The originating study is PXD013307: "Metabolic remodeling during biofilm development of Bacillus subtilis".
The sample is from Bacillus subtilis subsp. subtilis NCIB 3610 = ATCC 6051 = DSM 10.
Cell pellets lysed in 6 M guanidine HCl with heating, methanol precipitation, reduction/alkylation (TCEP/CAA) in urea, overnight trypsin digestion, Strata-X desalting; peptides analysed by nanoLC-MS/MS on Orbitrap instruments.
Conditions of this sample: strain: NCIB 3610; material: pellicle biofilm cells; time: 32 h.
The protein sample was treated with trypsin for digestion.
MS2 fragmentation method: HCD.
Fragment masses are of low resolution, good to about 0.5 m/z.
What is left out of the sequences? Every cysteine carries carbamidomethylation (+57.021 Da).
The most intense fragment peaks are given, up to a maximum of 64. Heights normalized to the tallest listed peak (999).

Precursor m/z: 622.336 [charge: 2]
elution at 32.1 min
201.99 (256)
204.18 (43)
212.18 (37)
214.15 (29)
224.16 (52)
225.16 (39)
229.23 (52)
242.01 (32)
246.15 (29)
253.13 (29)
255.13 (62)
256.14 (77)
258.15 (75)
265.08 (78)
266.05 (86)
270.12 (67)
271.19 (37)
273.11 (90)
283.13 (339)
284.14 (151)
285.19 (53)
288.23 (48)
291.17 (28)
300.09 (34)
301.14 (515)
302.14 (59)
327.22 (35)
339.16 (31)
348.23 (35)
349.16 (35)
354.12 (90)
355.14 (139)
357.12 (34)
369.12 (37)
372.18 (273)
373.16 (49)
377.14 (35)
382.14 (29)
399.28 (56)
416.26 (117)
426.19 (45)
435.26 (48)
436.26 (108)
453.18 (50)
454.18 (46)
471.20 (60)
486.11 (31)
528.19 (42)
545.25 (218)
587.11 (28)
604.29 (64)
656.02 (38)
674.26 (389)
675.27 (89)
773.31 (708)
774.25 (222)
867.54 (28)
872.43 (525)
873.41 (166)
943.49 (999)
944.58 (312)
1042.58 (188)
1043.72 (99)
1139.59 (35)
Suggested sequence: NSVAVVEEQIR (confidence 0.99)
PTMs: none
Chemical formula: C52H90N16O19
Share of listed intensity explained: 77%
Cleavages seen: 8 of 10
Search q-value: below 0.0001
Neutral mass: 1242.657 Da
Order not fixed by the main ion series: N1-S2, I10-R11
Annotated peaks: 201.99 [b2] | 270.12 [y2-H2O] | 273.11 [a3] | 283.13 [b3-H2O] | 288.23 [y2] | 301.14 [b3] | 354.12 [b4-H2O] | 355.14 [b4-NH3] | 372.18 [b4] | 373.16 [b4 isotope] | 399.28 [y3-NH3] | 416.26 [y3] | 453.18 [b5-H2O] | 471.20 [b5] | 528.19 [y4-NH3] | 545.25 [y4] | 674.26 [y5] | 675.27 [y5 isotope] | 773.31 [y6] | 774.25 [y6 isotope] | 872.43 [y7] | 873.41 [y7 isotope] | 943.49 [y8] | 944.58 [y8 isotope] | 1042.58 [y9] | 1043.72 [y9 isotope]